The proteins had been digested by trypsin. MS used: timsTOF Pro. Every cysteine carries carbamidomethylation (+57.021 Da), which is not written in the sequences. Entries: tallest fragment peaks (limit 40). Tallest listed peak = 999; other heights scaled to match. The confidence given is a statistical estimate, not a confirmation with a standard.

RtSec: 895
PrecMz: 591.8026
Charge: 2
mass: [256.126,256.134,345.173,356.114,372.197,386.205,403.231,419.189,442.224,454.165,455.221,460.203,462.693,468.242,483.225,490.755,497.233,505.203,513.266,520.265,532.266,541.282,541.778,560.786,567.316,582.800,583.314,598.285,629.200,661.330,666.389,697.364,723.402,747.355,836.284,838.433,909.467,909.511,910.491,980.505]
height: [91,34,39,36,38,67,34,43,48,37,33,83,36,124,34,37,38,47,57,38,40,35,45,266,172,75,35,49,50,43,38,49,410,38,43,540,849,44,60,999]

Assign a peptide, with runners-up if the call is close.
TTAAN[Deamidated]GVVFSSK
How sure: secure, 99%

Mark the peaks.
256.126: b3-H2O, 345.173: b4, 403.231: int GVVF, 460.203: b5, 468.242: y4, 490.755: y10 2+, 532.266: y11-H2O 2+, 541.282: y11 2+, 567.316: y5, 582.800: precursor-H2O 2+, 598.285: b7-H2O, 666.389: y6, 697.364: b8-H2O, 723.402: y7, 838.433: y8, 909.467: y9, 980.505: y10

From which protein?
Porin (DAPK24_021260, A0AAV5R4M3, Pichia kluyveri), residues 32 to 43.

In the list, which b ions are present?
b4 and b5.

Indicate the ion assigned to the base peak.
Identity of m/z 980.505: y10 - the last 10 residues (AANGVVFSSK), charge 1+.

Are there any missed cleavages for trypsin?
None were missed.